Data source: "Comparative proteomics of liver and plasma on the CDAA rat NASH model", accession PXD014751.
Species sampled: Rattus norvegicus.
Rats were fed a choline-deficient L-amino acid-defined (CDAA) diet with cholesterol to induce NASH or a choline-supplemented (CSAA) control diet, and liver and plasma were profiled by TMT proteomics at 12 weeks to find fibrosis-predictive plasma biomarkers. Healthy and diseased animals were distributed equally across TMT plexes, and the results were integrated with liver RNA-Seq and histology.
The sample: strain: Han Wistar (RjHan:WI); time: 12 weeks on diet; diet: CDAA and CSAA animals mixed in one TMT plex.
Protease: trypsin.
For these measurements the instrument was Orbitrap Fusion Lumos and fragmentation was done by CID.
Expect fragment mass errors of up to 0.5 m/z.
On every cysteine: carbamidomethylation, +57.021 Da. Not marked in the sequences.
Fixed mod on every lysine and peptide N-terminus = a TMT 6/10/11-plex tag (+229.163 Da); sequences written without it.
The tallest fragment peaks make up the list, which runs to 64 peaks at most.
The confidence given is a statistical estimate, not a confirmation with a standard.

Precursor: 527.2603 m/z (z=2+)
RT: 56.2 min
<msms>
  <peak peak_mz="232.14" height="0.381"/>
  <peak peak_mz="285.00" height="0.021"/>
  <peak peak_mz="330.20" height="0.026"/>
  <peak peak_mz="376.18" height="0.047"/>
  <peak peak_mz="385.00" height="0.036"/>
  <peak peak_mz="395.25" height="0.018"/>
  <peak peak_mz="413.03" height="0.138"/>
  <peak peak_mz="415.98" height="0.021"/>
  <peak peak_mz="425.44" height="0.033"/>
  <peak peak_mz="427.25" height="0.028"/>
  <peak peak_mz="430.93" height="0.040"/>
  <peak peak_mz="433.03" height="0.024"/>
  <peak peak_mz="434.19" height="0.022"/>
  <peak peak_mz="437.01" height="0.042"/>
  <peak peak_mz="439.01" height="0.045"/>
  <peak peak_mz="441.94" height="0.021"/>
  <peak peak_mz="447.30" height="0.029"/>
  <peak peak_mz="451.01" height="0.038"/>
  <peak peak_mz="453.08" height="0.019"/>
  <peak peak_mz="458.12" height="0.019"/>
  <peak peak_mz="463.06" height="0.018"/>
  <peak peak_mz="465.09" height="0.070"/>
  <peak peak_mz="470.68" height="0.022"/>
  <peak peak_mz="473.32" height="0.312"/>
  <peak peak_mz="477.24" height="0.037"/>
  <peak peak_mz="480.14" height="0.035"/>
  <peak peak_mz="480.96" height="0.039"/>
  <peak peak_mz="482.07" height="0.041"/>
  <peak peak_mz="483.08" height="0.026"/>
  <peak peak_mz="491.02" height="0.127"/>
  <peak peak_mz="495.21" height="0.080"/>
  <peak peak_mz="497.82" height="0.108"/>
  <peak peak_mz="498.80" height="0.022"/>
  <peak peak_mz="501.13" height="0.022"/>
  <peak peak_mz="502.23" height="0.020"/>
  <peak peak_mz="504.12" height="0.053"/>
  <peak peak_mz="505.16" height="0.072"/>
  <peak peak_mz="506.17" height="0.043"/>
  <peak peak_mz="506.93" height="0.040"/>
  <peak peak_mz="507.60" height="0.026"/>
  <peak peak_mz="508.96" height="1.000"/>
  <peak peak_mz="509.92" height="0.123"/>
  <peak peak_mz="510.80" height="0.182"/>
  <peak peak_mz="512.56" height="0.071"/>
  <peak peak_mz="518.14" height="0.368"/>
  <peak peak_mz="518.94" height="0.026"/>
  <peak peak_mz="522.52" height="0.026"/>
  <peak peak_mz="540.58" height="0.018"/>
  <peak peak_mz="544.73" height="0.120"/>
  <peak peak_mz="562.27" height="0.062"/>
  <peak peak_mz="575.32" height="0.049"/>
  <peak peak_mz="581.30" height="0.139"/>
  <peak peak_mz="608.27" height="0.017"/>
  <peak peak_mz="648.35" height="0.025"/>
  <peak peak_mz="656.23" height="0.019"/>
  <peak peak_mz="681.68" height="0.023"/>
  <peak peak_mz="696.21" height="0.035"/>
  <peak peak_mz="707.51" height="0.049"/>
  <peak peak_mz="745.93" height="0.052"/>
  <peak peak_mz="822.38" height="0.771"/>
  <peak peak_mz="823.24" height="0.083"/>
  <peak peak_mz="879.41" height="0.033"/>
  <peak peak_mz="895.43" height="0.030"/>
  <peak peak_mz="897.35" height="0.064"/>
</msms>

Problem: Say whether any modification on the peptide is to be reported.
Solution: No, none.

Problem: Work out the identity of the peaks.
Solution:
- 232.14: y2
- 473.32: b2
- 518.14: precursor-H2O^2
- 581.30: y5
- 707.51: b4
- 822.38: b5
- 823.24: b5+i
- 879.41: b6

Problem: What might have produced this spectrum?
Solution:
1. QDAYDGR (99%)